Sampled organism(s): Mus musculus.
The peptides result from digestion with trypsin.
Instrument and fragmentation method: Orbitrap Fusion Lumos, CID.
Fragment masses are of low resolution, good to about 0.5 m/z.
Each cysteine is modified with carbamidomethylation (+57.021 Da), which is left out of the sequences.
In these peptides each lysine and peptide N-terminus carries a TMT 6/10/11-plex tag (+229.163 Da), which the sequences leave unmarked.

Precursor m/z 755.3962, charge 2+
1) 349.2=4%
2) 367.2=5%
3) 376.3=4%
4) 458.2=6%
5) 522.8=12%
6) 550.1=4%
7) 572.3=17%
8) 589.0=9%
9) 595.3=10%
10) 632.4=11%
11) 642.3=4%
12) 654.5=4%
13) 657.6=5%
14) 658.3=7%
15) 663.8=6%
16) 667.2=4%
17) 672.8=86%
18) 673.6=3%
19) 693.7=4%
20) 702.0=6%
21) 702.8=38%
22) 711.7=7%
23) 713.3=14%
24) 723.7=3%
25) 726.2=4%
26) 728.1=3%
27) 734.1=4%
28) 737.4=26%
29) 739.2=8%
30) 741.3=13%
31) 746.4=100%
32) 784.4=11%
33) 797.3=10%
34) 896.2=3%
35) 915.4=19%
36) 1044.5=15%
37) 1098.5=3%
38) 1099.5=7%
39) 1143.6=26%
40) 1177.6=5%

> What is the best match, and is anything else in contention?
- ALEAVAMEVNSF - 0.99

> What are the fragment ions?
y3-H2O	349.2
y3	367.2
y5	595.3
b5	713.3
y6	726.2
precursor-H2O++	746.4
b6	784.4
y7	797.3
y8	896.2
b7	915.4
b8	1044.5
b9	1143.6

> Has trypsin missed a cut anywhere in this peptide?
Count: 0.